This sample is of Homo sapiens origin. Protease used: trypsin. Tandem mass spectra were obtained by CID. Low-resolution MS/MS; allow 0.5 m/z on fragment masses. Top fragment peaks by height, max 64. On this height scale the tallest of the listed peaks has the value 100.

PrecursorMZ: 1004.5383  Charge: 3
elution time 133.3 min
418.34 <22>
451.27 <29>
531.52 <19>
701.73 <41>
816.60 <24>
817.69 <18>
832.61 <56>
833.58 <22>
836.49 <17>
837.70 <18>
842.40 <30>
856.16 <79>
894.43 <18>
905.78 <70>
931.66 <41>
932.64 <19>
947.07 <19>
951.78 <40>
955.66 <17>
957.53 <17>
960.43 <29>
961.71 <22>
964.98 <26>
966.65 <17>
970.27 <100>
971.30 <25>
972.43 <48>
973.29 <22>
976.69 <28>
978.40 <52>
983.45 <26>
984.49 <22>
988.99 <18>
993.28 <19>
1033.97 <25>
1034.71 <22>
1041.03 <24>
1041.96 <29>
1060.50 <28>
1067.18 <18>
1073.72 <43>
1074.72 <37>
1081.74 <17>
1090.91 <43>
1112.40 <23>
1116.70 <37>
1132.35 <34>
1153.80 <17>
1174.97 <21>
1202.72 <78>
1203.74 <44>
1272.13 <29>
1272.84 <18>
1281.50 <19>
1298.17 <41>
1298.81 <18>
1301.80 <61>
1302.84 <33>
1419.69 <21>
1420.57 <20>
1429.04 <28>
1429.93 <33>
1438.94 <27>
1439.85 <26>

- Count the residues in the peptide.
  It contains 24 residues.

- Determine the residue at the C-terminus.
  Arginine, written R.

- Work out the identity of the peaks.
  832.61,y(7)
1073.72,y(10)
1202.72,y(11)
1301.80,y(12)
1438.94,y(13)
976.69,y(18)^2+
1041.03,y(19)^2+
418.34,b(1)
531.52,b(2)
816.60,b(4)
931.66,b(5)
856.16,b(12)^2+
905.78,b(13)^2+
970.27,b(14)^2+
1090.91,b(17)^2+
1419.69,b(23)^2+
1081.74,b(17)-H2O^2+
1132.35,b(18)-H2O^2+
833.58,y(7) 13C
932.64,b(5) 13C
1074.72,y(10) 13C
1203.74,y(11) 13C
1302.84,y(12) 13C
1439.85,y(13) 13C

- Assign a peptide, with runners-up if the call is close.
  (+304.21)-ILWVDENNLTAHVEAGITGQELER, probability 99%

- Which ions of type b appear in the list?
  b1, b2, b4, b5, b12, b13, b14, b17 and b23.

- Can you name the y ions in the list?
  y7, y10, y11, y12, y13, y18 and y19.

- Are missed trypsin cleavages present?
  No.